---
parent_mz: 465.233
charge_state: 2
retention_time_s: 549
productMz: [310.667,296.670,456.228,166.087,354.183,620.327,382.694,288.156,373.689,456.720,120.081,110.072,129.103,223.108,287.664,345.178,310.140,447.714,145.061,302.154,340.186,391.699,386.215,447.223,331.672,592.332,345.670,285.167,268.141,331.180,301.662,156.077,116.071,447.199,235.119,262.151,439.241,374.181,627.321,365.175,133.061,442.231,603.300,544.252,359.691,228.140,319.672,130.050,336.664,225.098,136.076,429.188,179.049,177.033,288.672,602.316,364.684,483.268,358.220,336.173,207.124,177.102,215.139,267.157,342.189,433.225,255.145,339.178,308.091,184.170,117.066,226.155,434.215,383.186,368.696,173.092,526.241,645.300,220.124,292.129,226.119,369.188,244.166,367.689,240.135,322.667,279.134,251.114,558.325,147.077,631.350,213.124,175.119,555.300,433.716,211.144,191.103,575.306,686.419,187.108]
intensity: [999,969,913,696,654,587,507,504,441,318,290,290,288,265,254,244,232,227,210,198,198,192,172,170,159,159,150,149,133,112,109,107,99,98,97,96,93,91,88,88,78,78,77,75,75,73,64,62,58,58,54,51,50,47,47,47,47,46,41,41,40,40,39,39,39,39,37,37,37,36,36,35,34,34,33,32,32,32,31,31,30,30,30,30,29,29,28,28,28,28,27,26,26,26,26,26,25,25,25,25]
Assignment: QRTPHSGF - almost certain
PTMs: none | Monoisotopic mass: 928.4515 Da | Bonds covered: 6 of 7 | Source protein: Interferon-induced transmembrane protein 2 (Ifitm2, Q99J93)
Annotated peaks: imm. H at 110.07 | int(SG-28) at 117.07 | imm. F at 120.08 | int(SG) at 145.06 | y1 at 166.09 | int(PH-28) at 207.12 | y2 at 223.11 | int(HS) at 225.10 | int(PH) at 235.12 | b2-18 at 267.16 | b2-17 at 268.14 | b2 at 285.17 | y3-18 at 292.13 | b5-18^2 at 301.66 | b5-17^2 at 302.15 | y3 at 310.14 | b5^2 at 310.67 | b6-18^2 at 345.18 | b6-17^2 at 345.67 | b6^2 at 354.18 | a3 at 358.22 | b3-17 at 369.19 | b7-18^2 at 373.69 | b7-17^2 at 374.18 | b7^2 at 382.69 | b3 at 386.22 | y4-18 at 429.19 | y4 at 447.20 | prec-18^2 at 456.23 | prec-17^2 at 456.72 | b4 at 483.27 | y5-18 at 526.24 | y5 at 544.25 | a5 at 592.33 | b5-18 at 602.32 | b5-17 at 603.30 | b5 at 620.33 | y6 at 645.30

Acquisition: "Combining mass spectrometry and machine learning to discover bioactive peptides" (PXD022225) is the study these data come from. Material from Mus musculus was analysed. The analysis was done without digesting the sample with a protease. Fragmented by HCD.